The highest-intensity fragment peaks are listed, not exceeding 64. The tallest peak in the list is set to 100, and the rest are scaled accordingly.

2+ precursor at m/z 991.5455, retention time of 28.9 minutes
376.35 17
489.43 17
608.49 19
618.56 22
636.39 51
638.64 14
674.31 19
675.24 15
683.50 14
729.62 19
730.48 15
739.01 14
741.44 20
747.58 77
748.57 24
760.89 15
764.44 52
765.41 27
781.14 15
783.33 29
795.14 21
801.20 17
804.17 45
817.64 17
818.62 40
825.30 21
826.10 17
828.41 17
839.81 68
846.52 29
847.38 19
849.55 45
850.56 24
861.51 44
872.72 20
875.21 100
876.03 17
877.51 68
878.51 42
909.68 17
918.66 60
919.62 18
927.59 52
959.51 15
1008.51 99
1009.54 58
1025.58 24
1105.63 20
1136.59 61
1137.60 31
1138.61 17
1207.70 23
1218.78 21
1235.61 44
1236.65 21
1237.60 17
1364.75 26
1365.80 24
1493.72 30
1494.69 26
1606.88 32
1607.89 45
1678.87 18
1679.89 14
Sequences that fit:
1) ARAHSIQIMKVEEIAASK [very strong]
Matched intensity: 60%; Bond coverage: 11 of 17; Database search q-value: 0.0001; Neutral mass: 1981.076 Da; Order not shown by the fragments: A1-I6
Annotated peaks:
| m/z | ion |
|---|---|
| 875.21 | b16²⁺ |
| 1008.51 | b9 |
| 747.58 | b13²⁺ or y7 |
| 877.51 | b8 |
| 1136.59 | b10 |
| 918.66 | b17²⁺ |
| 1009.54 | b9 isotope |
| 764.44 | b7 |
| 636.39 | b6 |
| 804.17 | b14²⁺ |
| 849.55 | a8 |
| 1235.61 | b11 |
| 878.51 | b8 isotope |
| 1606.88 | b14 |
| 1137.60 | b10 isotope |
| 1493.72 | b13 |
| 846.52 | y8 |
| 765.41 | b7 isotope |
| 1494.69 | b13 isotope |
| 1364.75 | b12 |
| 1365.80 | b12 isotope |
| 1207.70 | a11 |
| 1218.78 | y11 |
| 1236.65 | b11 isotope |
| 1105.63 | y10 |
| 847.38 | y8 isotope |
| 489.43 | y5 |
| 828.41 | y8-H2O |
| 376.35 | y4 |

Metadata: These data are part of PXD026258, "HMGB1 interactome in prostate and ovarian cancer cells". Taxon: Homo sapiens. Sample details: material: cancer cells. Digestion: trypsin. The instrument was LTQ Orbitrap Velos, and the fragmentation method was CID. The fragment scans are low resolution (about ±0.5 m/z).